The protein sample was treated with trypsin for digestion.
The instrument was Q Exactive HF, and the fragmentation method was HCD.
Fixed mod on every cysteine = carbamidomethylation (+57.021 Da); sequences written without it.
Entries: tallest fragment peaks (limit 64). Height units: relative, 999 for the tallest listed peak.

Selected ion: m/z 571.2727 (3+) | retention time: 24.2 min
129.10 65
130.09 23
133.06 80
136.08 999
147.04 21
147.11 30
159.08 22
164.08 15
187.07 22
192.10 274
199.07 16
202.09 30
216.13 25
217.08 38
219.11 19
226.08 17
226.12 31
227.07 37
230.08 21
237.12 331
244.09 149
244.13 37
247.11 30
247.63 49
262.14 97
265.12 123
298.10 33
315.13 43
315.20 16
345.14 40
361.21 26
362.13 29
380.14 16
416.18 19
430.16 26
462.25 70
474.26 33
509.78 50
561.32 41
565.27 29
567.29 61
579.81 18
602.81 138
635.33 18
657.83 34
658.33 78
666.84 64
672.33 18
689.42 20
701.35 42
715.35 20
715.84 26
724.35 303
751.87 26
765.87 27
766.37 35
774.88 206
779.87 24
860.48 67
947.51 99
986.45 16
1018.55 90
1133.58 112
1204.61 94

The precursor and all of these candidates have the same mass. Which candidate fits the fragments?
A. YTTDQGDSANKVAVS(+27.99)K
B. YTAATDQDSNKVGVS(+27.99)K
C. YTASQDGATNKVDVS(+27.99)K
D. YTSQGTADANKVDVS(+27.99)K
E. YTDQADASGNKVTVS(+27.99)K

E. Matched b and y ion counts: 6 for A, 6 for B, 6 for C, 6 for D and 20 for E.

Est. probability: 0.90
Peaks accounted for:
mz,ion
129.10,y1-H2O
130.09,y1-NH3
136.08,imm Y
147.11,y1
159.08,AS internal
187.07,AD internal
199.07,TD-H2O internal
217.08,TD internal
237.12,a2
244.09,DQ internal
244.13,y2-H2O
247.11,b2-H2O
262.14,y2
265.12,b2
315.13,DQA internal
345.14,TDQ internal
361.21,y3
362.13,b3-H2O
380.14,b3
416.18,TDQA internal
430.16,DQAD internal
462.25,y4
474.26,y9(2+)
509.78,y10(2+)
561.32,y5
565.27,prec-H2O(3+)
567.29,y11(2+)
602.81,y12(2+)
657.83,y13-H2O(2+)
658.33,y13-NH3(2+)
666.84,y13(2+)
689.42,y6
715.35,y14-H2O(2+)
715.84,y14-NH3(2+)
724.35,y14(2+)
765.87,y15-H2O(2+)
766.37,y15-NH3(2+)
774.88,y15(2+)
860.48,y8
947.51,y9
1018.55,y10
1133.58,y11
1204.61,y12